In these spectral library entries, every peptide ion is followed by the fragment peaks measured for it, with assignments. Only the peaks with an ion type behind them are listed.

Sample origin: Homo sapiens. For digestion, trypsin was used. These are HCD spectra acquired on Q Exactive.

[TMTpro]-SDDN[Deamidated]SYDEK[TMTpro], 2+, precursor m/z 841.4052
x=102.055 y=102 = imm E
x=136.076 y=74 = imm Y
x=305.214 y=478 = tag ion
x=364.252 y=61 = a1
x=392.246 y=218 = b1
x=451.320 y=634 = y1
x=507.274 y=332 = b2
x=562.353 y=82 = y2-H2O
x=580.362 y=698 = y2
x=622.300 y=627 = b3
x=695.388 y=276 = y3
x=719.313 y=80 = b4-H2O
x=737.327 y=999 = b4
x=824.361 y=214 = b5
x=832.400 y=63 = p-H2O^2
x=858.453 y=223 = y4
x=945.485 y=847 = y5
x=987.423 y=72 = b6
x=1060.513 y=279 = y6
x=1102.453 y=367 = b7
x=1175.536 y=113 = y7
x=1231.488 y=121 = b8
Estimated probability: 99%